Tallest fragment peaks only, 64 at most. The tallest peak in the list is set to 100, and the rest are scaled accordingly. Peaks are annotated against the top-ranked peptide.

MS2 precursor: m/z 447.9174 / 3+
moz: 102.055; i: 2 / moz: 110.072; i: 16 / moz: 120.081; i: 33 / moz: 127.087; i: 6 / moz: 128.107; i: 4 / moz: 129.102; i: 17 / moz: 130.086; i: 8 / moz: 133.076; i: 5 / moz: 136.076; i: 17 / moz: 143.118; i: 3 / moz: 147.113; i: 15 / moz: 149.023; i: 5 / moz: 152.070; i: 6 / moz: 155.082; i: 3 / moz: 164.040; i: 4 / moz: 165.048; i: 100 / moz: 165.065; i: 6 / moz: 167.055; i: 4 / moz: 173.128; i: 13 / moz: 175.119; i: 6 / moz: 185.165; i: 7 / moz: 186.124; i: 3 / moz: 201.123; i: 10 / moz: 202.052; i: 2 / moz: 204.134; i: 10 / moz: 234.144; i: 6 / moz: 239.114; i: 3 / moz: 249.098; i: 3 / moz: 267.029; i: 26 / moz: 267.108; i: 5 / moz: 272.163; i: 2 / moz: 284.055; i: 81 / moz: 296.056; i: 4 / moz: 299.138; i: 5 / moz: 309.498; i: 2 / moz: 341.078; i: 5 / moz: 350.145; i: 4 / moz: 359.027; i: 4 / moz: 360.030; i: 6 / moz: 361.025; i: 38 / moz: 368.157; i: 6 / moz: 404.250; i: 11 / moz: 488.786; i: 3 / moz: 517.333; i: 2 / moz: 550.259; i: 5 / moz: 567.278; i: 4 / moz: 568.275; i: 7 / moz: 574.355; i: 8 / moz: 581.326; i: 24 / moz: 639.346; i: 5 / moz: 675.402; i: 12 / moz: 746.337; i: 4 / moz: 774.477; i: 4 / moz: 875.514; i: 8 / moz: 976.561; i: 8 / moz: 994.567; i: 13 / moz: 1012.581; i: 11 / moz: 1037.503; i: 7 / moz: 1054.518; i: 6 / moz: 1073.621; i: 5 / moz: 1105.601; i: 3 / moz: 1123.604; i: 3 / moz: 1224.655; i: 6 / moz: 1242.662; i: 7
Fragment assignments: 147.113 is y1, 204.134 is y2, 404.250 is y4, 517.333 is y5, 574.355 is y6, 675.402 is y7, 774.477 is y8, 875.514 is y9, 1012.581 is y10, 1242.662 is y12, 201.123 is b2, 568.275 is b5, 129.102 is y1-H2O, 130.086 is y1-NH3, 186.124 is y2-H2O, 994.567 is y10-H2O, 1123.604 is y11-H2O, 1224.655 is y12-H2O, 550.259 is b5-H2O, 173.128 is a2, 272.163 is TGL internal, 350.145 is TEH-H2O internal, 368.157 is TEH internal, 102.055 is imm E, 110.072 is imm H
Top candidate: VTEHTVTGLLSGK - 0.99
Modified residues: none; Molecular formula: C58H100N16O20; Calculated mass: 1340.7300 Da; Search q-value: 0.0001; Observed mass: 1340.730 Da; Stretches of unproven order: L10-S11

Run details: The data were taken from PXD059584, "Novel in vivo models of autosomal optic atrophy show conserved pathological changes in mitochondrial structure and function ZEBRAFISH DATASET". The origin of the sample is Danio rerio. Experimental condition: material: larval heads. Proteins were proteolysed with trypsin. MS instrument: Q Exactive. Processing: isotope clusters collapsed and converted to charge 1; other peaks left as measured.